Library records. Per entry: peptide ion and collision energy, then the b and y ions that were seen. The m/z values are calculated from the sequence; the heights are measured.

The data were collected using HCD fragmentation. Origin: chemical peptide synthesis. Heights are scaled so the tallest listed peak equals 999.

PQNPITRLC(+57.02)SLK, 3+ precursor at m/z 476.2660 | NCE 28
147.113   135 = y1
226.119   327 = b2
260.197   25 = y2
340.162   129 = b3
347.229   22 = y3
388.726   17 = y6^2+
404.227   10 = b7^2+
437.214   17 = b4
439.250   20 = y7^2+
460.769   5 = b8^2+
495.792   23 = y8^2+
507.260   17 = y4
540.785   32 = b9^2+
544.318   500 = y9^2+
550.298   8 = b5
584.301   88 = b10^2+
601.340   999 = y10^2+
620.344   16 = y5
640.843   23 = b11^2+
665.369   467 = y11^2+
776.445   35 = y6
877.492   33 = y7
990.576   10 = y8
1087.629   43 = y9
1167.594   12 = b10

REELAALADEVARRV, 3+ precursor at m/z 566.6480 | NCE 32
118.086   6 = y1
251.166   33 = y4^2+
274.187   34 = y2
286.151   19 = b2
300.161   38 = b5^2+
300.701   193 = y5^2+
335.680   51 = b6^2+
365.222   999 = y6^2+
392.222   64 = b7^2+
415.194   68 = b3
422.735   48 = y7^2+
427.740   39 = b8^2+
458.254   35 = y8^2+
501.326   14 = y4
514.796   20 = y9^2+
528.278   236 = b4
549.775   26 = b10^2+
550.315   23 = y10^2+
585.833   33 = y11^2+
599.309   132 = b11^2+
599.315   132 = b5
642.375   147 = y12^2+
670.352   368 = b6
706.896   82 = y13^2+
712.878   49 = b13^2+
771.418   159 = y14^2+
783.436   137 = b7
844.464   14 = y7
854.473   39 = b8
969.500   316 = b9
1098.543   55 = b10

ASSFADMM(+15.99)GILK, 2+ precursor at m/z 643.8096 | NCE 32
147.113   211 = y1
159.076   230 = b2
246.108   67 = b3
260.197   268 = y2
354.693   11 = y6^2+
373.281   42 = y3
393.177   65 = b4
430.302   205 = y4
447.725   30 = y8^2+
464.214   17 = b5
521.259   72 = y9^2+
564.775   7 = y10^2+
577.338   170 = y5
579.241   15 = b6
708.378   336 = y6
823.405   732 = y7
894.442   999 = y8
1041.511   226 = y9
1128.543   152 = y10
1215.575   23 = y11

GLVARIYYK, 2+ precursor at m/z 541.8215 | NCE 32
147.113   807 = y1
171.113   417 = b2
249.163   29 = b5^2+
270.181   144 = b3
305.705   18 = b6^2+
310.176   655 = y2
341.218   19 = b4
387.237   18 = b7^2+
407.235   54 = y6^2+
456.769   540 = y7^2+
468.769   13 = b8^2+
473.239   134 = y3
497.319   256 = b5
513.311   128 = y8^2+
586.324   60 = y4
610.404   324 = b6
742.425   141 = y5
773.467   999 = b7
813.462   716 = y6
912.530   805 = y7
936.530   655 = b8

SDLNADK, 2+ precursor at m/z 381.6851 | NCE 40
147.113   763 = y1
203.066   326 = b2
262.140   999 = y2
333.177   573 = y3
430.193   293 = b4
447.220   394 = y4
560.304   141 = y5
675.331   21 = y6

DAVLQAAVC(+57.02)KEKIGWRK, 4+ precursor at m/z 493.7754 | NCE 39
147.113   592 = y1
187.071   999 = b2
286.140   243 = b3
303.214   90 = y2
394.250   73 = y6^2+
458.772   79 = y7^2+
458.927   61 = y11^3+
476.262   134 = b13^3+
489.293   78 = y3
522.819   177 = y8^2+
546.315   801 = y4
593.300   189 = b11^2+
602.835   747 = y9^2+
652.369   389 = y10^2+
659.399   559 = y5
687.887   562 = y11^2+
723.406   962 = y12^2+
787.494   345 = y6
916.536   484 = y7
1044.631   195 = y8
1204.662   167 = y9

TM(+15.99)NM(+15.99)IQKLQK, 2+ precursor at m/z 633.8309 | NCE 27
147.113   699 = y1
249.090   601 = b2
275.171   643 = y2
363.133   155 = b3
388.255   397 = y3
496.749   217 = b8^2+
509.789   762 = y8^2+
510.169   366 = b4
516.350   519 = y4
560.778   305 = b9^2+
583.307   287 = y9^2+
623.253   244 = b5
644.409   469 = y5
751.311   220 = b6
757.493   410 = y6
879.406   142 = b7
904.528   232 = y7
992.490   658 = b8
1018.571   999 = y8
1120.549   403 = b9

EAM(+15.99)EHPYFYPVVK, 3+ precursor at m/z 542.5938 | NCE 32
147.113   252 = y1
201.087   24 = b2
221.655   212 = y4^2+
246.181   365 = y2
303.186   56 = y5^2+
345.250   66 = y3
348.122   16 = b3
376.721   10 = y6^2+
442.302   999 = y4
477.165   6 = b4
506.779   398 = y8^2+
575.308   102 = y9^2+
592.740   11 = b9^2+
605.366   327 = y5
614.224   25 = b5
639.830   75 = y10^2+
713.347   274 = y11^2+
748.866   85 = y12^2+
752.434   377 = y6
915.497   141 = y7
1012.550   381 = y8
1021.408   13 = b8
1184.472   18 = b9